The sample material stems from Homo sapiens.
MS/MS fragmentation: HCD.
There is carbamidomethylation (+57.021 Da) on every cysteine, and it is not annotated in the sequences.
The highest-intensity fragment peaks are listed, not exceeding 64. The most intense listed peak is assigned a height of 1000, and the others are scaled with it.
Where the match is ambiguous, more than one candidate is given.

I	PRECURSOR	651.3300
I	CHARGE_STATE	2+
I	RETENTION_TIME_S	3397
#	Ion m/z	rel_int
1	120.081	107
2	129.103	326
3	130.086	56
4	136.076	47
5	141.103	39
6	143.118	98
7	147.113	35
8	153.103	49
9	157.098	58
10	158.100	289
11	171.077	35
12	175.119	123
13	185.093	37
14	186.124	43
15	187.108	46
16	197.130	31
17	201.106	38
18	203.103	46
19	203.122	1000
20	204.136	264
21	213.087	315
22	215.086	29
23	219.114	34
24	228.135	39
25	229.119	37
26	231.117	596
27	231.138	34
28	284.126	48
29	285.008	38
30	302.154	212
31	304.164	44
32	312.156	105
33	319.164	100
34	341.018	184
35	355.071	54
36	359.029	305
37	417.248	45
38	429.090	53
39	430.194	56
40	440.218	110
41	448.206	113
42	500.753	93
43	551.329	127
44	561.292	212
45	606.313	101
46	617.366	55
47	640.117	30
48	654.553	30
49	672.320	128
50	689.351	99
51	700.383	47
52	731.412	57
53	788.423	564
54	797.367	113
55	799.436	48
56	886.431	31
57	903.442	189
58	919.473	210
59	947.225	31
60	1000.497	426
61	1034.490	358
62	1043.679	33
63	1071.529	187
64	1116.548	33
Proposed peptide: MVAPDVQIEDGK
Estimated confidence: 90%
Modified residues: none | Calculated mass: 1300.6333 Da | Precursor error: +9.3 ppm | Backbone bonds with an ion: 10 of 11 | Protein: SUMO-activating enzyme subunit 2 (UBA2, Q9UBT2) | Protein positions: 475-486 | Species: Homo sapiens
Fragment annotation:
203.122,a2
231.117,b2
788.423,y7
1000.497,y9
129.103,y1-H2O
213.087,int. PD
204.136,y2
561.292,y5
302.154,b3
903.442,y8
1071.529,y10
672.320,y6-NH3
448.206,y4
440.218,int. PDVQ
312.156,int. PDV
319.164,y3
689.351,y6
500.753,y9^2
430.194,y4-H2O
130.086,y1-NH3
284.126,int. APD
187.108,y2-NH3
186.124,y2-H2O
228.135,int. VQ
185.093,int. PD-CO
147.113,y1
886.431,y8-NH3